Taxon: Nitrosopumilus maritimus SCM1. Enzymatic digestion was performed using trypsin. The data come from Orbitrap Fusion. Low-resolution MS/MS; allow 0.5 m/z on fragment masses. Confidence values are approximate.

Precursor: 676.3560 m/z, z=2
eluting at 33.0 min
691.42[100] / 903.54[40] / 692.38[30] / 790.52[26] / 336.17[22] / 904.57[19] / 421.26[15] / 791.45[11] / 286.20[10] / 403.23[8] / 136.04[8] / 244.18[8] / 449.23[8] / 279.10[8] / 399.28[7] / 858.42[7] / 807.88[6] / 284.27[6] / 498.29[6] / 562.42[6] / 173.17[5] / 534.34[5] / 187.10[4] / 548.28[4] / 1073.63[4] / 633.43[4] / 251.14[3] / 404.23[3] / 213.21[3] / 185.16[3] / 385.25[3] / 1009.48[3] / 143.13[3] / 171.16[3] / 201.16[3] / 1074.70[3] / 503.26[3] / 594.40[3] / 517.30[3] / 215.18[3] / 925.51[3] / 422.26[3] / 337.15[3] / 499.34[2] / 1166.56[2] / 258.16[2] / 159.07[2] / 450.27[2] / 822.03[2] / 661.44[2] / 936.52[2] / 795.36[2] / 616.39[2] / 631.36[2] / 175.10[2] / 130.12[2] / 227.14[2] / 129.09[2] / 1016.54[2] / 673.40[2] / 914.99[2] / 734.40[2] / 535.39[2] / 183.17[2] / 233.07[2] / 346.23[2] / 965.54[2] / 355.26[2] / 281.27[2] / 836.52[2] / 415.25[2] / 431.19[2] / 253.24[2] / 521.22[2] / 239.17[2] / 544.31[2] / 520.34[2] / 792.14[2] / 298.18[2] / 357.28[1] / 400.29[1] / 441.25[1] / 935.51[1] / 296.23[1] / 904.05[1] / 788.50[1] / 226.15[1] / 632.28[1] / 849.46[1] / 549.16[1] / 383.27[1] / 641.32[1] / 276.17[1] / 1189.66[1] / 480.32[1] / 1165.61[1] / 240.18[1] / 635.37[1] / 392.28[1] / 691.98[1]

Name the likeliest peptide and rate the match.
#1 YDGILVPGGFGTR (confident)

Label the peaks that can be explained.
175.10 [y(1)] | 251.14 [a(2)] | 258.16 [y(2)-H2O] | 279.10 [b(2)] | 336.17 [b(3)] | 421.26 [a(4)] | 449.23 [b(4)] | 450.27 [b(4) 13C] | 534.34 [a(5)] | 562.42 [b(5)] | 594.40 [y(6)] | 633.43 [a(6)] | 661.44 [b(6)] | 691.42 [y(7)] | 790.52 [y(8)] | 791.45 [y(8) 13C] | 903.54 [y(9)] | 1073.63 [y(11)] | 1074.70 [y(11) 13C]

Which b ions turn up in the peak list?
b2, b3, b4, b5 and b6.

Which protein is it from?
CTP synthase (pyrG, A9A2A4), residues 348 to 360.